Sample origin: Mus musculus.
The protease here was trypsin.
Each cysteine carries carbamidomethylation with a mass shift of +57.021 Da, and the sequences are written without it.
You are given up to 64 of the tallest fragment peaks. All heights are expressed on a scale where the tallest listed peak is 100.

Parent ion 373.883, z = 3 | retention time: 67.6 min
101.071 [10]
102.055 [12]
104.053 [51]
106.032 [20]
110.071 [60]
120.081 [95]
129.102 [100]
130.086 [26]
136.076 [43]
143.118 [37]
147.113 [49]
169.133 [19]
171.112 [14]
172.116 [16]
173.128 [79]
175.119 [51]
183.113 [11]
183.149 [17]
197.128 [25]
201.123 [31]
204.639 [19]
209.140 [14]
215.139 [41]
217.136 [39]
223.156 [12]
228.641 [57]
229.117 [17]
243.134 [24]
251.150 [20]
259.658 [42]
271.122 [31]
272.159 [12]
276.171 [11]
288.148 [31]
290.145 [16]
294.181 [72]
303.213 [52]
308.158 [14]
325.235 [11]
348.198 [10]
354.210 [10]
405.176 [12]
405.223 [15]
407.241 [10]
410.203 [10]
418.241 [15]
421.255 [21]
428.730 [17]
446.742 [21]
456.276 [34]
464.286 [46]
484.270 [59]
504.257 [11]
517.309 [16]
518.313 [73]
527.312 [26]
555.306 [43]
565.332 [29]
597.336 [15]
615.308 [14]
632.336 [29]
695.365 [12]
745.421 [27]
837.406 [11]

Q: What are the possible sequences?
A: MRPVATGIFK (0.99)

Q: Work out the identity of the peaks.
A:
m/z 104.053: immonium M
m/z 120.081: immonium F
m/z 129.102: y1-H2O
m/z 130.086: y1-NH3
m/z 147.113: y1
m/z 271.122: b2-NH3
m/z 272.159: int VAT
m/z 276.171: y2-H2O
m/z 288.148: b2
m/z 294.181: y2
m/z 405.223: b8-NH3(2+)
m/z 456.276: a4
m/z 464.286: y4
m/z 484.270: b4
m/z 527.312: a5
m/z 555.306: b5
m/z 565.332: y5
m/z 695.365: b7-H2O

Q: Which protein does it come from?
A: Protein FAM3B (Fam3b, Q9D309), residues 1 to 10.

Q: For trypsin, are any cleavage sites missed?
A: Missed cleavages: none.

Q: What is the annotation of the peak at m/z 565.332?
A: The ion y5 gives the peak at m/z 565.332; it corresponds to the last 5 residues (TGIFK), charge 1+.